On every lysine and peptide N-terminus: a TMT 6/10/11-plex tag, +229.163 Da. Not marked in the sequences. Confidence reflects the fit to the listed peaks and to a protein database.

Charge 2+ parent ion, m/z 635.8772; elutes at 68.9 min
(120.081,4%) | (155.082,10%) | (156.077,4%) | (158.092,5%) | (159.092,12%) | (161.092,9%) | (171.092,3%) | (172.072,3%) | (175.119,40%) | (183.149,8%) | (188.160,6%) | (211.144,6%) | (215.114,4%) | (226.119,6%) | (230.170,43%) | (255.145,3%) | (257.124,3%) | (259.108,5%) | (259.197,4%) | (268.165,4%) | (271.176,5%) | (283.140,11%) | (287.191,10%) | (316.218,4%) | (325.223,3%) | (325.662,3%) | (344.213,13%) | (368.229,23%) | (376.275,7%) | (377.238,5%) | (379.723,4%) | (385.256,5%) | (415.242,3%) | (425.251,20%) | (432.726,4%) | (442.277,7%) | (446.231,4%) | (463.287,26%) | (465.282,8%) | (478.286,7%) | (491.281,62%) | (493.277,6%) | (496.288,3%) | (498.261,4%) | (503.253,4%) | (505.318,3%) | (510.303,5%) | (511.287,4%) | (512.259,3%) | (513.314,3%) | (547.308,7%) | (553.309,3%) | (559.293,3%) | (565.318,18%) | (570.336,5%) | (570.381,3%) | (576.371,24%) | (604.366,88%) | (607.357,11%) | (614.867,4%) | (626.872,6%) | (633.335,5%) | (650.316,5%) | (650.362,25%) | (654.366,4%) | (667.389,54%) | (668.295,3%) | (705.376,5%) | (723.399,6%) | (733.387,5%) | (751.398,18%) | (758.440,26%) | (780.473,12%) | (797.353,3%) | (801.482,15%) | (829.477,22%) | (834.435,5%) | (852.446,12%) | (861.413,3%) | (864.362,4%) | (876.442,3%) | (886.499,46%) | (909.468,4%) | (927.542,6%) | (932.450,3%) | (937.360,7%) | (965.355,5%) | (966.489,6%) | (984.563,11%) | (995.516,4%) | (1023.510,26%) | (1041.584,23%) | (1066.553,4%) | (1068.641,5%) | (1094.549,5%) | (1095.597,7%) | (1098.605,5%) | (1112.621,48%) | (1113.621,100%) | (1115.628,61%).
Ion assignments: 175.12 [y1], 385.26 [y3], 442.28 [y4], 513.31 [y5], 570.34 [y6], 667.39 [y7], 780.47 [y8], 927.54 [y9], 984.56 [y10], 287.19 [b1], 344.21 [b2], 491.28 [b3], 604.37 [b4], 758.44 [b6], 829.48 [b7], 886.50 [b8], 158.09 [y1-NH3], 271.18 [y2-NH3], 368.23 [y3-NH3], 425.25 [y4-NH3], 496.29 [y5-NH3], 553.31 [y6-NH3], 650.36 [y7-NH3], 259.20 [a1], 316.22 [a2], 463.29 [a3], 576.37 [a4], 801.48 [a7], 626.87 [p-H2O²⁺], 155.08 [int. PG], 183.15 [int. LP-CO], 211.14 [int. LP], 226.12 [int. PGA], 268.17 [int. LPG], 283.14 [int. PGAG], 493.28 [int. PGAGPL], 120.08 [F immonium], 230.17 [whole tag]
Top candidate: GGFLPGAGPLR, near certain, 99%
Modified residues: only the fixed ones | Precursor mass error: +0.2 ppm | Taxon: Drosophila melanogaster | Precursor neutral mass: 1269.740 Da | Residues whose order the peaks leave open: P9-L10

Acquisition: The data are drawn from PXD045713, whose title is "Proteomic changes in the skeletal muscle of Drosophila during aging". Sampled organism(s): Drosophila melanogaster. Experimental condition: run type: fraction series; strain: w1118; material: thorax (skeletal muscle), male; mixed conditions: age 1 week and 8 weeks; fraction: 6. The proteins were cleaved with trypsin. Recorded with HCD fragmentation (instrument: Orbitrap Fusion).